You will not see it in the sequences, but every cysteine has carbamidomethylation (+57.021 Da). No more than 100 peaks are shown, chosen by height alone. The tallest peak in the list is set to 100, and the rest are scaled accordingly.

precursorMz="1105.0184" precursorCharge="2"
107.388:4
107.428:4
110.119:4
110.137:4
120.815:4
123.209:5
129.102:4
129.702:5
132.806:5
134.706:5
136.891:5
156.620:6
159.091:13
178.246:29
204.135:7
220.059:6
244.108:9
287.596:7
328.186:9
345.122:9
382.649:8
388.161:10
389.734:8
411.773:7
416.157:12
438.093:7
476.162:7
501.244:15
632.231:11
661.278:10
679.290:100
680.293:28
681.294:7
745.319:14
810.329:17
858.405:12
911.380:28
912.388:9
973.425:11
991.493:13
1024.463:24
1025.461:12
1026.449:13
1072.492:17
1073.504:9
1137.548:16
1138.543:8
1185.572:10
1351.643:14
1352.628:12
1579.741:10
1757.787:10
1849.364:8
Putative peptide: IN[Deamidated]GGWTDIDVIITMPSCMGK (95%)
Formula: C95H153N23O31S3; Calculated monoisotopic mass: 2208.0265 Da; Intensity explained: 67%; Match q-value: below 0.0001; Protein match: Large ribosomal subunit protein uL1 (rplA, A0A0H5B650); Location: 104-123; Species: Prevotella intermedia; Precursor neutral mass: 2208.022 Da
Labelled peaks:
- y2 +GK, 204.14
- y6, 679.29
- y7 +M, 810.33
- y8 +T, 911.38
- y9 +I, 1024.46
- y10 +I, 1137.55
- y12 +DV, 1351.64
- y14 +DI, 1579.74
- b7, 745.32
- b8 +I, 858.41
- b9 +D, 973.43
- b10 +V, 1072.49
- b11 +I, 1185.57
- y1-H2O, 129.10
- y6-H2O, 661.28
- int(GW), 244.11
- int(IDV), 328.19
- int(PSC), 345.12
- int(N[Deamidated]GGW), 416.16
- int(MPSC), 476.16
- Imm-W, 159.09
- y6 M+1, 680.29
- y6 M+2, 681.29
- y8 M+1, 912.39
- y9 M+1, 1025.46
- b10 M+1, 1073.50
- y10 M+1, 1138.54

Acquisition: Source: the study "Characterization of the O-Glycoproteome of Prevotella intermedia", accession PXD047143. Sample from Prevotella intermedia ATCC 25611 = DSM 20706. Protein digestion was performed with trypsin. The experiment used Orbitrap Fusion Lumos as its mass spectrometer.